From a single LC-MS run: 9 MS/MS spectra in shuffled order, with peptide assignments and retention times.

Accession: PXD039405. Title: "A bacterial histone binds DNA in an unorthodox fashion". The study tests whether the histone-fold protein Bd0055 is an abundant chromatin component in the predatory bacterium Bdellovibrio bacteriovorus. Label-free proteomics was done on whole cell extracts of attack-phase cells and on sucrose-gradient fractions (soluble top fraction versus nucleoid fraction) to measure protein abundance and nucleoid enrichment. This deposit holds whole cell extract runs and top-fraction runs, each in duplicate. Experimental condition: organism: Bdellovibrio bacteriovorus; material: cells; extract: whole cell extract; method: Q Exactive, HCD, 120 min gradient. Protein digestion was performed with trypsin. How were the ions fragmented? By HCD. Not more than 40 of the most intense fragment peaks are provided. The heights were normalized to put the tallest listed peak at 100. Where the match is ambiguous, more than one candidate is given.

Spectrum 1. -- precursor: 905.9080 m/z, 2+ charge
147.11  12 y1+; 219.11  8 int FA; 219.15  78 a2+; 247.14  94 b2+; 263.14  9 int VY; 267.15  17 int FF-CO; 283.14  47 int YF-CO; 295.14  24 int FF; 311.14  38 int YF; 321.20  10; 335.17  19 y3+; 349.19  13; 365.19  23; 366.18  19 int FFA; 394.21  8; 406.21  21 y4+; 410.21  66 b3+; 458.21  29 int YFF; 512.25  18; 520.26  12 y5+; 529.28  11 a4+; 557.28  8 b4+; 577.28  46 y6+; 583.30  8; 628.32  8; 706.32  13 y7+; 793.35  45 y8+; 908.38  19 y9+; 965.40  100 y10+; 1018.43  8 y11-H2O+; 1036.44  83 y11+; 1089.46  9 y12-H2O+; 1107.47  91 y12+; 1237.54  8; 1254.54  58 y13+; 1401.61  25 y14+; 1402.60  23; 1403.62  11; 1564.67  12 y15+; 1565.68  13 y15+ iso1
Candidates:
- FVYFFAAGDSEGNAGMK	secure, 99%
Eluted at 122.9 min

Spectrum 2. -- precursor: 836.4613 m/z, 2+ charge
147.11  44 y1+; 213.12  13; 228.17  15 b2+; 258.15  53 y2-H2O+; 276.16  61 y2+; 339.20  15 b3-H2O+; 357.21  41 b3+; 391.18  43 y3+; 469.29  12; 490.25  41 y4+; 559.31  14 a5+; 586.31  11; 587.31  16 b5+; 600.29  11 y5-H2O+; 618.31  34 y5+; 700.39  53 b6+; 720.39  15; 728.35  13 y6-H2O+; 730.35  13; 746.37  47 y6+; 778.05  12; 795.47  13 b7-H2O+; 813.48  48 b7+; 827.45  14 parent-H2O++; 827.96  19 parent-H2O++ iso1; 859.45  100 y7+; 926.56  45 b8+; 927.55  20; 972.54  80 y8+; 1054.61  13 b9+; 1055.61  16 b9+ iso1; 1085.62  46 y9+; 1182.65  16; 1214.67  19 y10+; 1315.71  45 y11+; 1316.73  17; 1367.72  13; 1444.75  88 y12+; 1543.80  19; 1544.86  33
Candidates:
- KVETELILQQVDEK	secure, 99%
Eluted at 87.0 min

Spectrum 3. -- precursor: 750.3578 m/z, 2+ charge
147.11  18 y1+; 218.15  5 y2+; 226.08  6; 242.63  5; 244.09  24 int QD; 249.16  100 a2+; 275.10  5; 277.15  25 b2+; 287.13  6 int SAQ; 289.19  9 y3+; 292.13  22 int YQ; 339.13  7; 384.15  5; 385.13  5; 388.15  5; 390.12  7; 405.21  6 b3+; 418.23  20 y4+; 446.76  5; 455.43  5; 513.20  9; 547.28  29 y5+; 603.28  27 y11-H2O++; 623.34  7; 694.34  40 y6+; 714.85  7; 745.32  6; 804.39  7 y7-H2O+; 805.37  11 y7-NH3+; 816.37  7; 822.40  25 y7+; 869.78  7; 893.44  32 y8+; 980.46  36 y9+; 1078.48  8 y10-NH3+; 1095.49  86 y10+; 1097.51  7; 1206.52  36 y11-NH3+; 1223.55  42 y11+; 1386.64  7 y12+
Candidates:
- LYQDSAQFEEAAK	secure, 99%
Eluted at 73.2 min

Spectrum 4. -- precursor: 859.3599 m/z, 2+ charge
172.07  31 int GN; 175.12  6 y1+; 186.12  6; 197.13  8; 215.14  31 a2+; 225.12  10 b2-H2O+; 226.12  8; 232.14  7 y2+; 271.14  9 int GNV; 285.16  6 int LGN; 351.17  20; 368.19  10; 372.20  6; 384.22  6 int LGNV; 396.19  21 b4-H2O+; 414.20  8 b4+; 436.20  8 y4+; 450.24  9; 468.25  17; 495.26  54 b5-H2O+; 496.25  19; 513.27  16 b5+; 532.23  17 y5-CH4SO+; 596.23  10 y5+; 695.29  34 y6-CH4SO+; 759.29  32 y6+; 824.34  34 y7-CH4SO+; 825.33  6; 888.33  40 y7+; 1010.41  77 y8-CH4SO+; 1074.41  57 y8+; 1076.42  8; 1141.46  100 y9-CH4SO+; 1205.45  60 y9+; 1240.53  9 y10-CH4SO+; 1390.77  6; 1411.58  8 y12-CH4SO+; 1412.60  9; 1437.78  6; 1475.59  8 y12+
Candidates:
- ELGNVMWEYC[Carbamidomethyl]GM[Oxidation]GR	secure, 99%
Eluted at 111.5 min

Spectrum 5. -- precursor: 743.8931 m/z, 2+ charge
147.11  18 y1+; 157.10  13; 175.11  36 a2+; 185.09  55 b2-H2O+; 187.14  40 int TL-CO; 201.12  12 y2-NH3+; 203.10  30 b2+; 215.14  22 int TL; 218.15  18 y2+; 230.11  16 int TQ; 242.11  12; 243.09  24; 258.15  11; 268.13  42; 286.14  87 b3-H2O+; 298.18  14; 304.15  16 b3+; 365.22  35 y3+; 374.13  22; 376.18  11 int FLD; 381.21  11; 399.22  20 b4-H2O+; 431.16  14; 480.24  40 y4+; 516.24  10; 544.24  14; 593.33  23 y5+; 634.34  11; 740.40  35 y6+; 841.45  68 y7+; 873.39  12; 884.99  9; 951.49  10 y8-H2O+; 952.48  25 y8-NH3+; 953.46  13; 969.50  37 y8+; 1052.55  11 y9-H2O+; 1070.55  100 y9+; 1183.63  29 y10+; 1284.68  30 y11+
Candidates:
- TTTLTQTFLDFAK	secure, 99%
Eluted at 127.8 min

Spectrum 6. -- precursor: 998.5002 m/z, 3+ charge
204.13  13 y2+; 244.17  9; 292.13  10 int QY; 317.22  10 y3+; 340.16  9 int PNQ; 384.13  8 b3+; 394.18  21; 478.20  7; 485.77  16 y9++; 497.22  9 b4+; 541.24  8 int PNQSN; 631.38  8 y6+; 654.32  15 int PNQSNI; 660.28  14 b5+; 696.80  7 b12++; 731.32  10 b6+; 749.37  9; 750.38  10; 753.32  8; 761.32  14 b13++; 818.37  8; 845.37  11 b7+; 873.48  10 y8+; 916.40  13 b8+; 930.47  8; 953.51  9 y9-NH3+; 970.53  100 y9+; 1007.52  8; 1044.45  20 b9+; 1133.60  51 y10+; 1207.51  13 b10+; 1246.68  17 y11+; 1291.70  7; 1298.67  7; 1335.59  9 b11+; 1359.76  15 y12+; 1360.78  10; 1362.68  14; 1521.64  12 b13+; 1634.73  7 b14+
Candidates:
- MHDLYANAQYQGEILLYPNQSNILGK	secure, 99%
Eluted at 122.8 min

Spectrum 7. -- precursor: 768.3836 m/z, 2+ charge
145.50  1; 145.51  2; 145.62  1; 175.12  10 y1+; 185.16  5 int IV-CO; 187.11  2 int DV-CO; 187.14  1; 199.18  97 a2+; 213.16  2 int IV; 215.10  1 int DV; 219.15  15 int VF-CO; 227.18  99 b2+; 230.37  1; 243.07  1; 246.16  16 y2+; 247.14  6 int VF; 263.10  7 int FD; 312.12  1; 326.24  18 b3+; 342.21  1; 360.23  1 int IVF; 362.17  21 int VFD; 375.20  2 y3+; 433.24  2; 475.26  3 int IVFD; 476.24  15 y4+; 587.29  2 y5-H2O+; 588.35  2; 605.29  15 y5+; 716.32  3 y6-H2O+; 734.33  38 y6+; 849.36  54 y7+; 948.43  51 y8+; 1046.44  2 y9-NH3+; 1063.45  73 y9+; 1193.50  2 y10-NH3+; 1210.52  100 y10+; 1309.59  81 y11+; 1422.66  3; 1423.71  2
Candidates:
- LIVFDVDEETEAR	secure, 99%
Eluted at 116.2 min

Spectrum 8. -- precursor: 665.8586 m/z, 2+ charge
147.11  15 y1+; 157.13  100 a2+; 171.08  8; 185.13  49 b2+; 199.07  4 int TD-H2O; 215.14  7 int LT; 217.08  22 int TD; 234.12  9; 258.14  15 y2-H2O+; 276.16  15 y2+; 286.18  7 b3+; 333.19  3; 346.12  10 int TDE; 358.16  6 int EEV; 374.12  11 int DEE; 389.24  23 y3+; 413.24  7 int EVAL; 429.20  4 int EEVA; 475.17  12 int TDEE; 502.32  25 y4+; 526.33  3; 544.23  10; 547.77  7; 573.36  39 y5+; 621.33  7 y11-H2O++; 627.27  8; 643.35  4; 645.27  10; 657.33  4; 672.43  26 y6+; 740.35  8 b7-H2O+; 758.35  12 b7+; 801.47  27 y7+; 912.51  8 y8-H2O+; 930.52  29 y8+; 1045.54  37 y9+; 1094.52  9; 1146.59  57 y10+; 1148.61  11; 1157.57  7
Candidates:
- ALTDEEVALLEK	secure, 99%
Eluted at 110.4 min

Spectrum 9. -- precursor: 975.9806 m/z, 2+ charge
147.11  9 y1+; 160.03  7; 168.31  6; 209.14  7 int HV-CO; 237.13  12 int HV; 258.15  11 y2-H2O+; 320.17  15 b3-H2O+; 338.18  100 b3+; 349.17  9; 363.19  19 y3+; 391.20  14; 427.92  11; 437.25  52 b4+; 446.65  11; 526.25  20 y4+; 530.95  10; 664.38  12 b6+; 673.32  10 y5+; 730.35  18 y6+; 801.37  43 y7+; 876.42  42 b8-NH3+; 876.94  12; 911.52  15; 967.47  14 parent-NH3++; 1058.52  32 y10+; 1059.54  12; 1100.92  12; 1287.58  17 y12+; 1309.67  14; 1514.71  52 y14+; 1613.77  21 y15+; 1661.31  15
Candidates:
- VTHVNLNDGTVAGFYSEK	secure, 99%
Eluted at 86.8 min